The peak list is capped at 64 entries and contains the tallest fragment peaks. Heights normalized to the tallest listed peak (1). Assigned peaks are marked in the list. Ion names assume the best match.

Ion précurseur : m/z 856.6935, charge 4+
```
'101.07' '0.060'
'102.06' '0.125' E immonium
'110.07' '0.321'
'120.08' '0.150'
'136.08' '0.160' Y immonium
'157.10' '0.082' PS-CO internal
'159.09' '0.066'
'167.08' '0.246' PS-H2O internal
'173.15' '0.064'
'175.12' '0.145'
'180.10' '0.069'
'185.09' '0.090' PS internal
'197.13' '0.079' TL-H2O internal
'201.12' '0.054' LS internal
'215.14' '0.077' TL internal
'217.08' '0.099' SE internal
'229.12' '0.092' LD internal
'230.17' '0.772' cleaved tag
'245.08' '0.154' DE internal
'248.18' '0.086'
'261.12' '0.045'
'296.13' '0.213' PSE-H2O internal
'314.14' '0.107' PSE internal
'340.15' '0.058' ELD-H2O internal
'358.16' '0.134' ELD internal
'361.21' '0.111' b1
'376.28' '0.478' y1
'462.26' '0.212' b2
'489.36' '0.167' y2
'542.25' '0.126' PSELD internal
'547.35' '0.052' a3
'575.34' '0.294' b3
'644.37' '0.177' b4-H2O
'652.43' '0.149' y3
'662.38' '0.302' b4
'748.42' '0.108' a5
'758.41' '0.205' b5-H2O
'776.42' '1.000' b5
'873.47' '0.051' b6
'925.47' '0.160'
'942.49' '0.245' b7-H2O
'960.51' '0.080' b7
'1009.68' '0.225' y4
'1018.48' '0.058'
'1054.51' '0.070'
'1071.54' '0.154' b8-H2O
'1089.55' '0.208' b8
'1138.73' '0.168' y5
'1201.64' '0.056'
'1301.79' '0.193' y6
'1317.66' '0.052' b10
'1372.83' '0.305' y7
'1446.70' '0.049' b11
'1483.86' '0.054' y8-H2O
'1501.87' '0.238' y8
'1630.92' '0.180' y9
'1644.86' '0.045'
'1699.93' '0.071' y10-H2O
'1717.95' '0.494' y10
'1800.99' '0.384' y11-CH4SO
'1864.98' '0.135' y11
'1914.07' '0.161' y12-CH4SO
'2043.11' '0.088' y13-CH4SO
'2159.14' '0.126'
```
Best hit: (+229.16)-MTLSNPSELDELM(+15.99)SEEAYEK(+229.16)YIK(+229.16)
Probability: 99%
Mods: a TMT 6/10/11-plex tag on the N-terminus, oxidation on M13, a TMT 6/10/11-plex tag on K20 and a TMT 6/10/11-plex tag on K23
Calculated monoisotopic mass: 3422.7446 Da
Error: +0.1 ppm
Intensity explained: 86%
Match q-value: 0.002
From protein: Glycine cleavage system H protein, mitochondrial (GCSH, P23434)
Position in protein: 147-169
Measured neutral mass: 3422.745 Da

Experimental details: Source organism: Homo sapiens. Experimental condition: strain: iPSC line with NKX2-1 GFP and SFTPC tdTomato reporters; material: iPSC-derived alveolar epithelial type 2 cells; genotype: doxycycline-inducible KRAS G12D in AAVS1; extract: whole proteome; tmt mix: doxycycline vs vehicle. enzyme=trypsin. Which instrument? Q Exactive HF-X. Fragments with a clear isotope pattern were recalculated as singly charged ions.